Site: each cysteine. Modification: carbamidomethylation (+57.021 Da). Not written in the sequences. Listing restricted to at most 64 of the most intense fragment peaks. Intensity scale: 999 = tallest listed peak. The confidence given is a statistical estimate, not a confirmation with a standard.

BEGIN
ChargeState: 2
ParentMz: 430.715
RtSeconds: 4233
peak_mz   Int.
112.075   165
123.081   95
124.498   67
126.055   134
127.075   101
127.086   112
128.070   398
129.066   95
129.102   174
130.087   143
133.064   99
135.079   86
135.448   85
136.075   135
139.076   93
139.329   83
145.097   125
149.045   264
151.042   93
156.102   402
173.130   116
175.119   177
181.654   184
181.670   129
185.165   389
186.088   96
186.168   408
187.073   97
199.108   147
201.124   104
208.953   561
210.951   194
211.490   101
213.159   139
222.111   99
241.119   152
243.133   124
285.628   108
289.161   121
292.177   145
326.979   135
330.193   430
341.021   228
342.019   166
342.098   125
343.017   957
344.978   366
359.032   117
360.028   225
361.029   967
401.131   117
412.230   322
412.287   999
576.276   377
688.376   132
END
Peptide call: GAGVTGENR
Est. probability: 0.90
Modifications: none; Molecular formula: C33H57N13O14; Source protein: Possible transcriptional regulatory protein (Rv0348, O06299); Protein's organism: Mycobacterium tuberculosis; Measured neutral mass: 859.415 Da; Order not shown by the fragments: G1-A2, T5-E7
Explained peaks: y1 175.119, y2 289.161, y5 576.276, b2 129.066, b3 186.088

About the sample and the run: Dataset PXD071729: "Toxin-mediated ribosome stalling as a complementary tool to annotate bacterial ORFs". The sample analysed here came from Mycobacterium tuberculosis H37Rv. Digestion: trypsin. For these measurements the instrument was Orbitrap Eclipse.